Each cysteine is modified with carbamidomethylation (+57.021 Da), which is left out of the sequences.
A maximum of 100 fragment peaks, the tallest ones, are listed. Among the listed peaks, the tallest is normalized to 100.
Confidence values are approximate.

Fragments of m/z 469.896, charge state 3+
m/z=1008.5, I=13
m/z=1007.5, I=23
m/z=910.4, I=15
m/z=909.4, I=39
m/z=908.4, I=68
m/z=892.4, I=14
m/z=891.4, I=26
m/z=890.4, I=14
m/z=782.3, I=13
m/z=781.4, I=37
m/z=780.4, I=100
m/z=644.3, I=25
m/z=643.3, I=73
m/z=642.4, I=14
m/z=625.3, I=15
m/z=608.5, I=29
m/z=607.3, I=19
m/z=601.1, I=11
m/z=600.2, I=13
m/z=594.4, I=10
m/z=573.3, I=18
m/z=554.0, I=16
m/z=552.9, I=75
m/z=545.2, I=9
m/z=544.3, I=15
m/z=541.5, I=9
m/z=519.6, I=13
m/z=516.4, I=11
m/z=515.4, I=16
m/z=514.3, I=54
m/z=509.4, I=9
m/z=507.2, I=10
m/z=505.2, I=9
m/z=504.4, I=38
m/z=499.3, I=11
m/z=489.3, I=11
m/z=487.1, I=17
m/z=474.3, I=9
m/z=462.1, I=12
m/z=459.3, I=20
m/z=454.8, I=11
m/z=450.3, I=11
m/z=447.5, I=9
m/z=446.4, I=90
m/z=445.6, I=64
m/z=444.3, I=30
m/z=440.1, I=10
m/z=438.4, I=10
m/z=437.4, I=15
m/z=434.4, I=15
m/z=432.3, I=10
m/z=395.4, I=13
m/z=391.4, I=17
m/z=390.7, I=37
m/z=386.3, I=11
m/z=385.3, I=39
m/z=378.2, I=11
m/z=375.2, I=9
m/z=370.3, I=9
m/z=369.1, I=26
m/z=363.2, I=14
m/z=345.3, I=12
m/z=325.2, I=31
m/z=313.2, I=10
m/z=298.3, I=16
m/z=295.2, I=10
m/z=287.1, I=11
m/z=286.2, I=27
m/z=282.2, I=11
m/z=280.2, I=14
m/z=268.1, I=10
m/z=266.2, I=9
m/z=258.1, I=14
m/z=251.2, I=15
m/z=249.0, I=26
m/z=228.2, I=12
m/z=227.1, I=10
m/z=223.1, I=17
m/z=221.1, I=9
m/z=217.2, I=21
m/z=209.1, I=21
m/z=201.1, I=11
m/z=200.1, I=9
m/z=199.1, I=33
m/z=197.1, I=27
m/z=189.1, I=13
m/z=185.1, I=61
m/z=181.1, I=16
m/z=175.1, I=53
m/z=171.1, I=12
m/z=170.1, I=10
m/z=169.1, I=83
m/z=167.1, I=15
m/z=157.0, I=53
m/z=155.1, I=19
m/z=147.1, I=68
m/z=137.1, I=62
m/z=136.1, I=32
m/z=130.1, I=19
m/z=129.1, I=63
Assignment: SSEPVQHEESIR(+10.01) 99%
Molecular formula: C51[13C]6H92N14[15N]4O23; Theoretical neutral mass: 1406.6665 Da; Matched intensity: 37%; Source protein: Tight junction protein 2 (TJP2, Q9UDY2); Observed mass: 1406.666 Da
Peak identities: a2 (147.1), b2 (175.1), y1 (185.1), y2-H2O (280.2), y2 (298.3), y3 (385.3), y3 isotope (386.3), y6^2+ (390.7), y7^2+ (454.8), y8^2+ (504.4), y4 (514.3), y4 isotope (515.4), y9^2+ (552.9), y5-H2O (625.3), y5 (643.3), y5 isotope (644.3), y6 (780.4), y6 isotope (781.4), y7 (908.4), y7 isotope (909.4), y8 (1007.5), y8 isotope (1008.5)

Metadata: Biological source: Homo sapiens. Measured on Orbitrap Fusion. Low-resolution MS/MS; allow 0.5 m/z on fragment masses.